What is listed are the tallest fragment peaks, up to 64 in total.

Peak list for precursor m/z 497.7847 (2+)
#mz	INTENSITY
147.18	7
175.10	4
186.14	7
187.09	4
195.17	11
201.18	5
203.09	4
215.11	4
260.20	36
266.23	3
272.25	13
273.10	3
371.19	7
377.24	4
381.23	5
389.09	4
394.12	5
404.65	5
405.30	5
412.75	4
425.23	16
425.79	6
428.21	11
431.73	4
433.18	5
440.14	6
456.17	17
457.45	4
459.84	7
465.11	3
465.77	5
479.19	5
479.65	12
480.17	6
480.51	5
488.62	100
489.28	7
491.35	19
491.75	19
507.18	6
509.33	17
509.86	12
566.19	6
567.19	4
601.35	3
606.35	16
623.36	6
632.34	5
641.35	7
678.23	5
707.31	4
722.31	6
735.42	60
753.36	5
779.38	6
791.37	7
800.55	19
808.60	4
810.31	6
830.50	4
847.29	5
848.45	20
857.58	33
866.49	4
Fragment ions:
y1: 147.18
b2: 195.17
y2: 260.20
b3: 266.23
b4-17: 377.24
parent-18^2+: 488.62
b6: 606.35
b7: 735.42
y7: 800.55
b8-18: 830.50
b8: 848.45
y8: 857.58
First choice: HGAQLVELK - very strong
Mods: none
Monoisotopic mass: 993.5607 Da
Precursor error: -5.9 ppm
Bonds covered: 6 of 8
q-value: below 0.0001
Source protein: Vesicle-fusing ATPase (AB1Y20_005178, A0AB34J5U5)
Location: 246-254
Neutral mass: 993.555 Da
Residues whose order the peaks leave open: Q4-V6

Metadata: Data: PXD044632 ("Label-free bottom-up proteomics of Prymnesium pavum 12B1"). Sample organism: Prymnesium parvum. Experimental condition: strain: 12B1; material: lyophilized cell pellet; extract: tryptic peptides (urea/SDS lysate). Enzyme: trypsin. The measurements used Orbitrap Fusion as the mass spectrometer and CID for fragmentation. Expect fragment mass errors of up to 0.5 m/z.